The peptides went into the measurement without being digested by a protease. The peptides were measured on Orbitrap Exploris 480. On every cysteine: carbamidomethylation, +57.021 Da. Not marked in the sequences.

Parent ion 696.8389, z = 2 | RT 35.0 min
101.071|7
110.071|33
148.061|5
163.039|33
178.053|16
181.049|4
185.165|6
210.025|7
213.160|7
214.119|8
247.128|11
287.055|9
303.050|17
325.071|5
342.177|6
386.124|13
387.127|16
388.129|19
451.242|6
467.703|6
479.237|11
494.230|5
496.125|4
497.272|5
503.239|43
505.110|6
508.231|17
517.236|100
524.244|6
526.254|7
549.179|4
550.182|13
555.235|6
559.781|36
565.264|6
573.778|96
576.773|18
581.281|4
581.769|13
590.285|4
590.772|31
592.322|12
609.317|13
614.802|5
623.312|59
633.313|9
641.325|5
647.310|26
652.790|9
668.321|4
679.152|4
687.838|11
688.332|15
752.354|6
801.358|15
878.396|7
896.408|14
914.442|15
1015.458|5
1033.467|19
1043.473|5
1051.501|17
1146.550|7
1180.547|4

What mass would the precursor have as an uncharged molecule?
The expression (m/z − 1.00728) × 2 evaluates to 1391.663 Da.

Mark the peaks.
{"immonium Q": 101.071, "immonium H": 110.071, "y1": 148.061, "internal LV-CO": 185.165, "internal LV": 213.160, "b2": 214.119, "y2": 247.128, "b3": 342.177, "a4": 451.242, "b4": 479.237, "y4": 497.272, "b9-H2O 2+": 508.231, "b9 2+": 517.236, "y9 2+": 526.254, "b10-NH3 2+": 565.264, "b10 2+": 573.778, "y10-H2O 2+": 581.281, "y10-NH3 2+": 581.769, "y10 2+": 590.285, "b5": 592.322, "b11-NH3 2+": 614.802, "b11 2+": 623.312, "y6": 641.325, "y11 2+": 647.310, "prec-H2O 2+": 687.838, "prec-NH3 2+": 688.332, "b6": 752.354, "y7": 801.358, "b8-H2O": 878.396, "b8": 896.408, "y8": 914.442, "b9-H2O": 1015.458, "b9": 1033.467, "y9": 1051.501, "b10": 1146.550}

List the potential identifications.
VNQHLCGSHLVE
Estimated probability: 0.99

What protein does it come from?
Insulin, isoform 2 (INS-IGF2, F8WCM5), residues 26 to 37 (not unique: other genes encoding it, 1).

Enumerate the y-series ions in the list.
y1, y2, y4, y6, y7, y8, y9, y10 and y11.

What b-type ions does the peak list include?
b2, b3, b4, b5, b6, b8, b9, b10 and b11.